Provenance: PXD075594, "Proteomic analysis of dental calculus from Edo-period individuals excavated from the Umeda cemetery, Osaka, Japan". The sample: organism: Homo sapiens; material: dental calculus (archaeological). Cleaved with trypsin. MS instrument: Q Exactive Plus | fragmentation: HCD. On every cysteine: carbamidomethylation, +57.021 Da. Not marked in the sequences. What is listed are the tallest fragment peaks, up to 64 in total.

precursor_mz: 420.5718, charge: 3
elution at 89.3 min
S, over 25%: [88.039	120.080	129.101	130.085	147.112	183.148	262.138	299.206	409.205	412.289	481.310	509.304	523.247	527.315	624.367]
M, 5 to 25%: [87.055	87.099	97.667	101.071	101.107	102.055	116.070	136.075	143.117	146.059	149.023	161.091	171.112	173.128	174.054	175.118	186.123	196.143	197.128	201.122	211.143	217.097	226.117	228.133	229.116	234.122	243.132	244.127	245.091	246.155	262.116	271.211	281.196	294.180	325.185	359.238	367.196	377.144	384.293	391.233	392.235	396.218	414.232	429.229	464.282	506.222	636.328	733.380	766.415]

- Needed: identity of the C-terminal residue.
  Lysine (K)

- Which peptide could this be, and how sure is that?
  * KGILDPINFDK (almost certain, 99%)

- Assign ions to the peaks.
  147.11: y1+, 262.14: y2+, 409.21: y3+, 523.25: y4+, 636.33: y5+, 733.38: y6+, 367.20: y6++, 186.12: b2+, 299.21: b3+, 412.29: b4+, 527.32: b5+, 624.37: b6+, 129.10: y1-H2O+, 130.09: y1-NH3+, 244.13: y2-H2O+, 506.22: y4-NH3+, 281.20: b3-H2O+, 509.30: b5-H2O+, 101.11: a1+, 271.21: a3+, 384.29: a4+, 143.12: int(GI-CO), 171.11: int(GI), 183.15: int(PI-CO), 201.12: int(LD-CO), 211.14: int(PI), 228.13: int(IN), 229.12: int(LD), 234.12: int(NF-CO), 262.12: int(NF), 325.19: int(PIN), 377.14: int(NFD), 87.06: immonium N, 88.04: immonium D, 120.08: immonium F

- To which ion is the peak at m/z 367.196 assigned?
  m/z 367.196 represents y6++, namely the last 6 residues (PINFDK), charge 2+.

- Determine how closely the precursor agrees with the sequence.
  The expected m/z is 420.5713, making the error +1.1 ppm.

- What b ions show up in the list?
  b2, b3, b4, b5 and b6.